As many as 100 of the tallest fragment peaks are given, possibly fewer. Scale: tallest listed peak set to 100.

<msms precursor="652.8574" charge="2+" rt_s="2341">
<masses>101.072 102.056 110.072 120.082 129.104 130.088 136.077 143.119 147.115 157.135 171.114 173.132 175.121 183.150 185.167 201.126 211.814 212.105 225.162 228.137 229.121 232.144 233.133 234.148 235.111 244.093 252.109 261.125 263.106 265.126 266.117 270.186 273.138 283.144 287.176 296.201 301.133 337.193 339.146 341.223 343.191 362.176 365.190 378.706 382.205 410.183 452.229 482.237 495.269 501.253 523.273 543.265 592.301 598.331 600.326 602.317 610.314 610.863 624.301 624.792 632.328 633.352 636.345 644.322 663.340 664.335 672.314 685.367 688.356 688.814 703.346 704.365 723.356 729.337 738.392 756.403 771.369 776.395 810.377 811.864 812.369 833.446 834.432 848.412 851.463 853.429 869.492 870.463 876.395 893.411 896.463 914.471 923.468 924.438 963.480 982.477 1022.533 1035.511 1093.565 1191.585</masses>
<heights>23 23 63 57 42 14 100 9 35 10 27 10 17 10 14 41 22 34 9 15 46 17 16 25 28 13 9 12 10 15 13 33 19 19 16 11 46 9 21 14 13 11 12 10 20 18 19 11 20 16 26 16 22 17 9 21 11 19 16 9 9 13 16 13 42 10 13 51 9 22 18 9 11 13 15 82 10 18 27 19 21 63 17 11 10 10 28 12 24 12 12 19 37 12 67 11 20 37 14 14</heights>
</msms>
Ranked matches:
1) IGVAMGIAGSDVSK, 0.99
Calculated mass: 1303.6806 Da
Backbone bonds with an ion: 8 of 13
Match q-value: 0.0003
Neutral mass: 1303.700 Da
Residues whose order the peaks leave open: I1-G2, G6-I7, G9-V12
Identified fragments:
y1-H2O: 129.104
y1-NH3: 130.088
a2: 143.119
y1: 147.115
b2: 171.114
y2: 234.148
b3: 270.186
b4: 341.223
y6: 592.301
y7: 663.340
y9: 833.446

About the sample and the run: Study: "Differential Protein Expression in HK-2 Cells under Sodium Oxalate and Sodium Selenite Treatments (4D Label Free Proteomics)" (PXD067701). The origin of the sample is Homo sapiens. Sample details: strain: HK-2; material: cells; treatment: sodium oxalate. Protein cleavage by trypsin. Spectra from Q Exactive, fragmentation method HCD.